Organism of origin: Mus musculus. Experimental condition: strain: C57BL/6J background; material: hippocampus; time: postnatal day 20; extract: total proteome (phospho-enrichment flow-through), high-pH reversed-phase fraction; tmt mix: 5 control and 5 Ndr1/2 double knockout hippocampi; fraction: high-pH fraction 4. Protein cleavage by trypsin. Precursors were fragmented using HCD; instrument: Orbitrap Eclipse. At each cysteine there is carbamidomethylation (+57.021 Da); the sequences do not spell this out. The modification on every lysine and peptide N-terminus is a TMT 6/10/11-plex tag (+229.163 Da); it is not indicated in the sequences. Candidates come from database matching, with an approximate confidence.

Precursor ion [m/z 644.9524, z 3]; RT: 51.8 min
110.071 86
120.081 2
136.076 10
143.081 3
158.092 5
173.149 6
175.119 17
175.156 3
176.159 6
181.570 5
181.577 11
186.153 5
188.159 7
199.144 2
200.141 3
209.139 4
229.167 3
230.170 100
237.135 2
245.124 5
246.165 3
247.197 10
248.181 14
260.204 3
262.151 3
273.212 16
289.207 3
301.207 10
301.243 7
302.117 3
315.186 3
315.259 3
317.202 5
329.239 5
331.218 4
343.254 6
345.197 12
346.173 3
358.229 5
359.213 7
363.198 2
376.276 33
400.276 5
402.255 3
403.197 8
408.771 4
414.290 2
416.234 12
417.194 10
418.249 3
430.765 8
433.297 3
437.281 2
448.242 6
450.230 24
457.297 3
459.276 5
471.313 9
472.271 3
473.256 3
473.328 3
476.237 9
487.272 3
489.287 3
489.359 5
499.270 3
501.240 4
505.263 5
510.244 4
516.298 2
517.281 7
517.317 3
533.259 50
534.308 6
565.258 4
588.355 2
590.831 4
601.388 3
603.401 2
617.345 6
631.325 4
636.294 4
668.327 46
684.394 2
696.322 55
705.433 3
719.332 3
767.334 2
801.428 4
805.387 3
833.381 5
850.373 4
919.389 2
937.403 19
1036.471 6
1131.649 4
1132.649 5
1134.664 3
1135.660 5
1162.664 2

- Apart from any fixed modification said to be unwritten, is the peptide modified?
  Yes, this peptide has oxidation on M8.

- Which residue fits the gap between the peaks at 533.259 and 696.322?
  The gap comes to 163.063. The residue that fits is tyrosine (Y), residue mass 163.063.

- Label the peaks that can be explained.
  y1	175.119
y2	262.151
y3	363.198
y4	450.230
y5	565.258
y6	636.294
y7	767.334
b1	345.197
b2	476.237
b3	533.259
b4	696.322
b5	833.381
b5(2+)	417.194
b7(2+)	510.244
y1-NH3	158.092
y2-NH3	245.124
y3-NH3	346.173
y8-CH4SO	850.373
y9-CH4SO	937.403
y10-CH4SO	1036.471
b7-H2O(2+)	501.240
a1	317.202
a2	448.242
a3	505.263
a4	668.327
a5	805.387
H immonium	110.071
Y immonium	136.076
whole tag	230.170

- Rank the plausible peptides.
  #1 DMGYHVSM(ox)MADSTSR [95%]